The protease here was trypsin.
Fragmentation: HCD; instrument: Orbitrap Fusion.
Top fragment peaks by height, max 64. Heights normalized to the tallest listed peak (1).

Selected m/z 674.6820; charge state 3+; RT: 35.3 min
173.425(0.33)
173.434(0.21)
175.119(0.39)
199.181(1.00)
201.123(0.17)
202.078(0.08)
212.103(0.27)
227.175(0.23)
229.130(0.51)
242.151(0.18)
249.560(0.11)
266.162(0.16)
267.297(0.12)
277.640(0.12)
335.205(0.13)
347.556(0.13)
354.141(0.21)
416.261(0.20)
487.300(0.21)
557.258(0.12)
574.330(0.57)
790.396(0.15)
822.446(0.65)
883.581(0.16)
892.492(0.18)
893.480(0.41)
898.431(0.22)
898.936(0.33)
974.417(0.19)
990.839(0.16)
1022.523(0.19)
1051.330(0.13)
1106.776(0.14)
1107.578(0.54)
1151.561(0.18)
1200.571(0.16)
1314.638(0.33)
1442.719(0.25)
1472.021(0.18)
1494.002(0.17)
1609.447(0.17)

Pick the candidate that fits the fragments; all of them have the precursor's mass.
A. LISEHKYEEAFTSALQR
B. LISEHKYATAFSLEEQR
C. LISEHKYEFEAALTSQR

A, which is LISEHKYEEAFTSALQR.

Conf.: 0.99
Peaks accounted for: 175.119 (y1), 199.181 (a2), 201.123 (internal IS), 227.175 (b2), 242.151 (internal LQ), 266.162 (internal HK), 354.141 (internal SEH), 416.261 (y3), 487.300 (y4), 574.330 (y5), 790.396 (y13 2+), 822.446 (y7), 893.480 (y8), 898.431 (y15 2+), 898.936 (y15 2+ iso1), 1022.523 (y9), 1151.561 (y10), 1200.571 (b10), 1314.638 (y11), 1442.719 (y12)